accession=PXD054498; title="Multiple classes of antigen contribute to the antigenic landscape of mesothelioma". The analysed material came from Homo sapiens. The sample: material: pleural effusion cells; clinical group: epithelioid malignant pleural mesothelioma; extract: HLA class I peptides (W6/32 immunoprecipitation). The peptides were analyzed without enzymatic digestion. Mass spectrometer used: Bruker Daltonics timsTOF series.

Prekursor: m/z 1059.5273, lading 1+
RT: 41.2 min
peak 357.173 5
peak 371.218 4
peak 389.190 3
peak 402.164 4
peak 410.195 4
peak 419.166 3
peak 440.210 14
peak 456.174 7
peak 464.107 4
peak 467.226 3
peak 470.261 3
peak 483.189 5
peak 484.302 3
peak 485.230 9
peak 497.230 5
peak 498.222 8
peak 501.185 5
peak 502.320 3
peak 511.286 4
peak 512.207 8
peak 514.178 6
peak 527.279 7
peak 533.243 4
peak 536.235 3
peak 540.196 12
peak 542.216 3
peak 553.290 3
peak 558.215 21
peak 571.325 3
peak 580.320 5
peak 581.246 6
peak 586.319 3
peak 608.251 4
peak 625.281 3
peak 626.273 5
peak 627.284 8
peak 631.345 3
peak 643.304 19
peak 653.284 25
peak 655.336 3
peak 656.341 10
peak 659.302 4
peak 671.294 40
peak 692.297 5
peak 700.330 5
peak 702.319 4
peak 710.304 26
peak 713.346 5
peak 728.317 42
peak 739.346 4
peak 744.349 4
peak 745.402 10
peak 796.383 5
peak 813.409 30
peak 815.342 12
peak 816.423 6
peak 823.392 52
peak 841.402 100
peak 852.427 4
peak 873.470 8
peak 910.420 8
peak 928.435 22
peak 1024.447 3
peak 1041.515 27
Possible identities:
#1 GEGAGGELGISL - 99%
Modified residues: none; Chemical formula: C44H74N12O18; Mass error: -4.1 ppm; Bonds covered: 8 of 11; Source protein: Pre-B-cell leukemia transcription factor-interacting protein 1 (PBXIP1, Q96AQ6); Protein's organism: Homo sapiens; Stretches of unproven order: G1-E2, G5-E7
Peak annotations: 502.320 (y_5), 745.402 (y_8), 816.423 (y_9), 873.470 (y_10), 558.215 (b_7), 671.294 (b_8), 728.317 (b_9), 841.402 (b_10), 928.435 (b_11), 540.196 (b_7-18), 653.284 (b_8-18), 710.304 (b_9-18), 823.392 (b_10-18), 910.420 (b_11-18), 643.304 (a_8), 700.330 (a_9), 813.409 (a_10), 1041.515 (precursor-18), 357.173 (int GGEL)